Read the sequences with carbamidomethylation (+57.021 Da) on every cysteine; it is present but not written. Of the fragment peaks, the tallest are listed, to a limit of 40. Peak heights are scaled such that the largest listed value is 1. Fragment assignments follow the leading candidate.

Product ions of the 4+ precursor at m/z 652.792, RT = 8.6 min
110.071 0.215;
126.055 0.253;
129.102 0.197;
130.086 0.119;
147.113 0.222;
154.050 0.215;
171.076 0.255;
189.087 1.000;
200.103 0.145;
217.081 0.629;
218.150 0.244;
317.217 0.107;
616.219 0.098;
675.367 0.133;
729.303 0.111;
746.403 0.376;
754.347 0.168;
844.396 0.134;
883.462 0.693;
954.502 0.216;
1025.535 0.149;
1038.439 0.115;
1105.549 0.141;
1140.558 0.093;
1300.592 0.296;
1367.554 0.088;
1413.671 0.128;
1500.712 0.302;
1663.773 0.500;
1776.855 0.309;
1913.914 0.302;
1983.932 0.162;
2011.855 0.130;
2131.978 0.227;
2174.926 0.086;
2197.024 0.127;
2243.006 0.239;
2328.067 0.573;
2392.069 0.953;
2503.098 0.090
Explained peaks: 147.11 = y1 | 218.15 = y2 | 317.22 = y3 | 675.37 = y6 | 746.40 = y7 | 883.46 = y8 | 954.50 = y9 | 1025.54 = y10 | 1140.56 = y11 | 1300.59 = y12 | 1413.67 = y13 | 1500.71 = y14 | 1663.77 = y15 | 1776.86 = y16 | 1913.91 = y17 | 2131.98 = y19 | 754.35 = y20^3 | 2392.07 = y21 | 217.08 = b2 | 129.10 = y1-18 | 130.09 = y1-17 | 2197.02 = y20-64 | 2243.01 = y20-18 | 2328.07 = y21-64 | 2503.10 = y22-18 | 189.09 = a2 | 200.10 = int AQ | 110.07 = H immonium
Sequences that fit: {"SEMEM[Oxidation]AHLYSLCDAAHAQTEVAK": 0.60, "SEM[Oxidation]EMAHLYSLCDAAHAQTEVAK": 0.35}
The fragments leave the site open.
Observed mass: 2607.139 Da

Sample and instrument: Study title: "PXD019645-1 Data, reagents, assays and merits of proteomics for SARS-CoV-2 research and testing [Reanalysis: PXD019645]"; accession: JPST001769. Digested with trypsin. The spectra were recorded on Orbitrap Fusion Lumos.